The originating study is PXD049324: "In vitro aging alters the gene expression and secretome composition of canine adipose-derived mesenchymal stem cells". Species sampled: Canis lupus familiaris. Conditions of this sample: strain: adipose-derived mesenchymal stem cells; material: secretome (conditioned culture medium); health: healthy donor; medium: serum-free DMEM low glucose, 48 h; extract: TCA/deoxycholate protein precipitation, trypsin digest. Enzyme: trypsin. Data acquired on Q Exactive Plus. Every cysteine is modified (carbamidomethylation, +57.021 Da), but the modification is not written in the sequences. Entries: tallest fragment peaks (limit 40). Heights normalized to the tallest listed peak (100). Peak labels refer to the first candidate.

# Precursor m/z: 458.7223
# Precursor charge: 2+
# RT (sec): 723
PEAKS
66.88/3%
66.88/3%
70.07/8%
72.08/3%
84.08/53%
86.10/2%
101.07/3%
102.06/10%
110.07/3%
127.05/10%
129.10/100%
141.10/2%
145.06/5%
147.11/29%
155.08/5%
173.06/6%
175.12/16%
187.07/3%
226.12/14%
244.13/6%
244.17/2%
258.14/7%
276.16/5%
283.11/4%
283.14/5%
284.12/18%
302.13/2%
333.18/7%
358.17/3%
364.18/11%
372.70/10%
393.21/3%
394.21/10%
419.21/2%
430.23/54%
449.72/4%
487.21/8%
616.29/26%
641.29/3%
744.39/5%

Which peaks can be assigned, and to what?
* 70.07 = P immonium
* 84.08 = K-NH3 immonium
* 102.06 = E immonium
* 129.10 = y1-H2O
* 145.06 = a2
* 147.11 = y1
* 155.08 = internal PG
* 173.06 = b2
* 187.07 = internal GE
* 244.13 = internal DK
* 258.14 = y2-H2O
* 276.16 = y2
* 283.14 = b3-H2O
* 284.12 = b3-NH3
* 333.18 = y3
* 358.17 = b4
* 364.18 = y7-NH3++
* 372.70 = y7++
* 430.23 = y4
* 449.72 = prec-H2O++
* 487.21 = b5
* 616.29 = y6
* 641.29 = b7
* 744.39 = y7

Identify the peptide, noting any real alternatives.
{"GDKGEPGEK": "near certain"}